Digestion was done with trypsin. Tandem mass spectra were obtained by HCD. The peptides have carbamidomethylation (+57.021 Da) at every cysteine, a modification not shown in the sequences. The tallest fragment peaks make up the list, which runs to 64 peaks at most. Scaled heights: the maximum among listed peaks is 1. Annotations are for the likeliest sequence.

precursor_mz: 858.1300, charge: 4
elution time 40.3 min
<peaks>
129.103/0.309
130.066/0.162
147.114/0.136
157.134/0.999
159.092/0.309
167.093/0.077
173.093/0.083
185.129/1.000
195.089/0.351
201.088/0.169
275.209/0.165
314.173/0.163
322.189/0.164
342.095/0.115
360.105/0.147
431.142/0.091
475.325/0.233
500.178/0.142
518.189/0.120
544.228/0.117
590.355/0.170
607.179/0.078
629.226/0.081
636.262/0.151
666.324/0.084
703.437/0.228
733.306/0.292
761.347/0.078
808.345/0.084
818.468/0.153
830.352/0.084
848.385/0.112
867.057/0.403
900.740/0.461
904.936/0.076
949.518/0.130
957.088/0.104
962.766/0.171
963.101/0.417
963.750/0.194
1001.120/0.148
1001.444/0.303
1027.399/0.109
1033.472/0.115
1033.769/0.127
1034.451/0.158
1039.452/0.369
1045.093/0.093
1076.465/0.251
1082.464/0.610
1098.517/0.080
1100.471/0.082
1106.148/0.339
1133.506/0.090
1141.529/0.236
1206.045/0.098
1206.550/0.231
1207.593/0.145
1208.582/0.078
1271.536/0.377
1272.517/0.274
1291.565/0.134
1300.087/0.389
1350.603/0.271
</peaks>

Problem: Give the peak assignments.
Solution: 147.114 (y1), 275.209 (y2), 475.325 (y4), 590.355 (y5), 703.437 (y6), 818.468 (y7), 949.518 (y8), 1207.593 (y10), 1141.529 (y19^2), 761.347 (y19^3), 1206.045 (y20^2), 1300.087 (y22^2), 867.057 (y22^3), 1350.603 (y23^2), 900.740 (y23^3), 962.766 (y24^3), 1001.120 (y25^3), 1039.452 (y26^3), 1082.464 (y27^3), 1106.148 (y28^3), 185.129 (b2), 314.173 (b3), 544.228 (b5), 129.103 (y1-18), 1291.565 (y22-17^2), 157.134 (a2), 173.093 (internal AE-28), 201.088 (internal AE), 342.095 (internal EDD-18), 360.105 (internal EDD), 431.142 (internal AEDD), 518.189 (internal DDWT), 159.092 (imm(W)), 963.101 (y24^3 isotope), 1206.550 (y20^2 isotope)

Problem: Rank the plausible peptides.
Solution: LAEDDWTGMESEEENKKDDEEMDIDTVKK (0.99)

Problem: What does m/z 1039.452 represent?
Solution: m/z 1039.452, ion y26^3, the last 26 residues (DDWTGMESEEENKKDDEEMDIDTVKK), charge 3+.

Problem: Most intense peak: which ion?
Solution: mz=185.129; ion=b2; description=the first 2 residues (LA), charge 1+